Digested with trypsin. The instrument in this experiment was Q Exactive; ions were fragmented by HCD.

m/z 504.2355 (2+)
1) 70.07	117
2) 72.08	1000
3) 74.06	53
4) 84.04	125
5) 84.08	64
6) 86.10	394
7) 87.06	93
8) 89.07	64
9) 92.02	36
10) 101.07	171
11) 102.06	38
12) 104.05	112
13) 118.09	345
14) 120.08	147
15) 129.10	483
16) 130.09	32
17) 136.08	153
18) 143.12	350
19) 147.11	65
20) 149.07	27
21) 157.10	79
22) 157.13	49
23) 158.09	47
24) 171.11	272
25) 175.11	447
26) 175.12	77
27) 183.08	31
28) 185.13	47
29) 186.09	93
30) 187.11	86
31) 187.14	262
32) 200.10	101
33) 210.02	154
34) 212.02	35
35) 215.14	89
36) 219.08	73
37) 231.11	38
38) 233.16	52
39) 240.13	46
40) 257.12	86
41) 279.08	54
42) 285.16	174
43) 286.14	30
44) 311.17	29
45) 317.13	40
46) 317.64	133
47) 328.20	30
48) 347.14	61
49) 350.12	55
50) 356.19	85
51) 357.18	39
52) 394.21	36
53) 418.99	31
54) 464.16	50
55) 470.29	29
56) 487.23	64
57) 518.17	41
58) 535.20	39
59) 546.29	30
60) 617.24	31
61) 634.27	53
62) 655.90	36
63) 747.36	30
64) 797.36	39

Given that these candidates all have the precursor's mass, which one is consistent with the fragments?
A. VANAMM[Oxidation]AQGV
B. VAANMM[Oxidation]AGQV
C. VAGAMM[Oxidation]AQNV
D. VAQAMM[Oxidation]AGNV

A fits best. Matched b and y ions stand at 7 for A, 5 for B, 2 for C and 2 for D.

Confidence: 95%
Fragment ions: 72.08: immonium V; 84.04: immonium Q-NH3; 87.06: immonium N; 101.07: immonium Q; 104.05: immonium M; 118.09: y1; 143.12: a2; 157.10: y2-H2O; 158.09: AN-CO internal; 171.11: b2; 175.11: y2; 186.09: AN internal; 200.10: AQ internal; 219.08: M[Oxidation]A internal; 257.12: ANA internal; 279.08: MM[Oxidation] internal; 285.16: b3; 286.14: y3-NH3; 317.13: NAM internal; 328.20: a4; 347.14: M[Oxidation]AQ internal; 350.12: AMM[Oxidation] internal; 356.19: b4; 357.18: y4-NH3; 464.16: NAMM[Oxidation] internal; 487.23: b5; 617.24: b6-NH3; 634.27: b6